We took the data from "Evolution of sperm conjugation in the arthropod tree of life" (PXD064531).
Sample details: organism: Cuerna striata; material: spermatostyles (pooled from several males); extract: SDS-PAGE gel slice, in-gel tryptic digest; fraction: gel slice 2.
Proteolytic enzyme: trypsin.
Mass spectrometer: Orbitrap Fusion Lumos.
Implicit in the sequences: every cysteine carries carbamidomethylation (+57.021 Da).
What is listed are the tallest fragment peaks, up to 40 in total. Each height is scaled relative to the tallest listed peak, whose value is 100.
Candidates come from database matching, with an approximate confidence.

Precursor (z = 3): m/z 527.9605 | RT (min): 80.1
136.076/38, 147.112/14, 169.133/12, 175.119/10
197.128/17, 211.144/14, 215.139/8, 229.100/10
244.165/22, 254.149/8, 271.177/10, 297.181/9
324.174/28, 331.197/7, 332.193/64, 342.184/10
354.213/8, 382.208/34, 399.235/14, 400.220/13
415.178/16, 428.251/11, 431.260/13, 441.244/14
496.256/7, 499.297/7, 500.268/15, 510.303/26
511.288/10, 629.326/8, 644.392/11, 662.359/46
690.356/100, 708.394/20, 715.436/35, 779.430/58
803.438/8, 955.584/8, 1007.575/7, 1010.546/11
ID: RIEQYIASM[+15.9949]LLTK [90%]
Mass error: +0.0 ppm
Share of listed intensity explained: 49%
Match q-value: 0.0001
Measured neutral mass: 1580.860 Da
Residues the ladder does not order: R1-E3, Q4-Y5, S8-T12
Marked peaks: immonium Y at 136.076 | y1 at 147.112 | b3-NH3 at 382.208 | b3 at 399.235 | y6-CH4SO at 644.392 | a5 at 662.359 | b5 at 690.356 | y6 at 708.394 | y7-CH4SO at 715.436 | y7 at 779.430 | b6 at 803.438